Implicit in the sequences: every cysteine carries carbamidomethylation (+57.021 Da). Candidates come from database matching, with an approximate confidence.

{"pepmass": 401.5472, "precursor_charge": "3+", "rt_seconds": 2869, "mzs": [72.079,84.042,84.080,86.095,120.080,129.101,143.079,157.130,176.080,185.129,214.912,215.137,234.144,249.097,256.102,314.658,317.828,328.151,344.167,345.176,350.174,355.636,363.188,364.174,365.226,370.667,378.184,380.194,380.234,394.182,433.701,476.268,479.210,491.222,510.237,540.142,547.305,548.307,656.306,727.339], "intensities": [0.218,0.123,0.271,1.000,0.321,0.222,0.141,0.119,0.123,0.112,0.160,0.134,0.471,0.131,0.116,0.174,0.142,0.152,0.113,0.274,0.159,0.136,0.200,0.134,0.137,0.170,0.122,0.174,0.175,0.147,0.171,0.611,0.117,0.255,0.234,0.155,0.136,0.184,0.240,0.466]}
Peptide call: EHLEFAIESK
Confidence: 0.90
Mods: none; Chemical formula: C54H83N13O18; Matched intensity: 58%; Bonds covered: 5 of 9; Order not shown by the fragments: E1-L3, E4-F5, S9-K10
Peak labels: imm. L/I at 86.095, y4 at 476.268, y2 at 234.144, b6 at 727.339, imm. F at 120.080, y3-H2O at 345.176, imm. K-NH3 at 84.080, b4-H2O at 491.222, b5 at 656.306, y1-H2O at 129.101, y3 at 363.188, b3 at 380.194, y5 at 547.305, b6++ at 364.174, b2-H2O at 249.097, int AI at 185.129

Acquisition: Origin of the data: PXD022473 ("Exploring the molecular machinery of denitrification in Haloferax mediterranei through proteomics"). The sample was taken from Haloferax mediterranei ATCC 33500. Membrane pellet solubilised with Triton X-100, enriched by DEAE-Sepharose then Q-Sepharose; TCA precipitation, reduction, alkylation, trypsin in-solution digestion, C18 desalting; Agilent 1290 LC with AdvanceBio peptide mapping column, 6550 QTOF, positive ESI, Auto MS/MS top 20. Proteins were subjected to digestion with trypsin. Peptides were fragmented with CID.